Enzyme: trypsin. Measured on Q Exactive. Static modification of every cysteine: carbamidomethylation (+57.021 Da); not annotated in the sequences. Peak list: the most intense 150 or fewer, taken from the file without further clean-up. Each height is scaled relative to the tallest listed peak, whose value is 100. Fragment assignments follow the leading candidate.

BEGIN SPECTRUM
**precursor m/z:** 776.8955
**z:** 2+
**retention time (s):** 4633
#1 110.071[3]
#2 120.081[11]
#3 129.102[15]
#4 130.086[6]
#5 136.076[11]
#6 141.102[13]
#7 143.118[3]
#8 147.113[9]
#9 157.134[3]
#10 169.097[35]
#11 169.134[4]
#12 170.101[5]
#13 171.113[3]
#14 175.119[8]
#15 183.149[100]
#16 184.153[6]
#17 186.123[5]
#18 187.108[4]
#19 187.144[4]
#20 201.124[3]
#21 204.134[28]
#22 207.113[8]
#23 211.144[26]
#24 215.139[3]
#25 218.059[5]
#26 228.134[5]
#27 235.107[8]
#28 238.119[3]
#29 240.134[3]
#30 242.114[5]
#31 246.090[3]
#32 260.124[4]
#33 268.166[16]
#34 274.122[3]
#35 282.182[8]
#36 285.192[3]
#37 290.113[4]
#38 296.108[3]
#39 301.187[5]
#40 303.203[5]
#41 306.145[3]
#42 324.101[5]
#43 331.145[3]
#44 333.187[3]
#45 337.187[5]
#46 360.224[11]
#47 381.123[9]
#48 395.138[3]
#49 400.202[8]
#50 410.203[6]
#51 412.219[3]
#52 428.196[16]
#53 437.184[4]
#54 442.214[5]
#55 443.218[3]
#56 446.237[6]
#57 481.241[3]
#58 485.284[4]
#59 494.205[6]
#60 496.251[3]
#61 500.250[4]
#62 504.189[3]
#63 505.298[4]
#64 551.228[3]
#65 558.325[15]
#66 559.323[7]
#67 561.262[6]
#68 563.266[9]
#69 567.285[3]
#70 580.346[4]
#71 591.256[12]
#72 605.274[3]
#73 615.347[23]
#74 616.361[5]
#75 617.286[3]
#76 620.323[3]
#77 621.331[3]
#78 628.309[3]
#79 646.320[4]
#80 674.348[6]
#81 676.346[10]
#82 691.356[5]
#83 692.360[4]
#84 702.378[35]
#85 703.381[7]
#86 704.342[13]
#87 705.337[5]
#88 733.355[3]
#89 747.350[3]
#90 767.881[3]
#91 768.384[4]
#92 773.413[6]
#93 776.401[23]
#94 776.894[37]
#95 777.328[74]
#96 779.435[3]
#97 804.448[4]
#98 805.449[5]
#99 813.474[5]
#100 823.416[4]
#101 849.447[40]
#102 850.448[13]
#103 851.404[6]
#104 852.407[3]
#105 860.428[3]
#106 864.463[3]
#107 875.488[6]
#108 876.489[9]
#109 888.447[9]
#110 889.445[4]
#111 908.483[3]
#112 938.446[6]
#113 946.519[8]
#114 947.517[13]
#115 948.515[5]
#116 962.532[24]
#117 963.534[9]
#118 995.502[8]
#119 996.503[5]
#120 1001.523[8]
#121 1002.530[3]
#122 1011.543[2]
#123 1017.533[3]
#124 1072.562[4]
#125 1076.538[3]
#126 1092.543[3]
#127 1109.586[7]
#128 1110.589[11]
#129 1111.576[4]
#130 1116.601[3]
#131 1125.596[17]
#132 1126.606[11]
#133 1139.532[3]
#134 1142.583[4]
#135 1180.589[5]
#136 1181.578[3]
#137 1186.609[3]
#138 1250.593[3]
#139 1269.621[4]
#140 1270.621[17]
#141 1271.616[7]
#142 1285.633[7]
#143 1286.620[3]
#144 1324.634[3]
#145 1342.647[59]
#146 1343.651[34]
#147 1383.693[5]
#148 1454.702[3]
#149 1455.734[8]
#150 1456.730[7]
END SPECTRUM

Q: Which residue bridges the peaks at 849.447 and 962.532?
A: The spacing comes out at 113.085. That corresponds to leucine or isoleucine (L/I), residue mass 113.084.

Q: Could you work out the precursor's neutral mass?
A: Neutral mass = 2 × (m/z − 1.00728) = 1551.776 Da.

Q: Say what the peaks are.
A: y1 = 147.113; y2 = 204.134; y3 = 303.203; y4 = 360.224; y6 = 558.325; y7 = 615.347; y8 = 702.378; y9 = 849.447; y10 = 962.532; y11 = 1125.596; y12 = 1285.633; y13 = 1342.647; y14 = 1455.734; b2 = 211.144; b3 = 268.166; b4 = 428.196; b5 = 591.256; b6 = 704.342; b8 = 938.446; b12 = 1250.593; y1-H2O = 129.102; y1-NH3 = 130.086; y2-H2O = 186.123; y2-NH3 = 187.108; y3-H2O = 285.192; y13-H2O = 1324.634; a2 = 183.149; a4 = 400.202; a5 = 563.266; a6 = 676.346; parent-NH3^2 = 768.384; parent^2 = 776.894; IG-CO internal = 143.118; IG internal = 171.113; FS-CO internal = 207.113; GC internal = 218.059; FS internal = 235.107; SGP internal = 242.114; CY-CO internal = 296.108; CY internal = 324.101; IGC internal = 331.145; GCY internal = 381.123; PTGVG internal = 412.219; CYL internal = 437.184; IGCY internal = 494.205; immonium F = 120.081; immonium Y = 136.076; a2 M+1 = 184.153; y6 M+1 = 559.323; y8 M+1 = 703.381; y9 M+1 = 850.448; y10 M+1 = 963.534; y11 M+1 = 1126.606; y13 M+1 = 1343.651; y14 M+1 = 1456.730

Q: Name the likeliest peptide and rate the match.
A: PIGCYLFSGPTGVGK
Match confidence: 0.99

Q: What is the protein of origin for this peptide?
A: ATP-dependent Clp protease ATP-binding subunit ClpA (clpA, A0ABX6EH39, Methylocystis rosea), residues 501 to 515.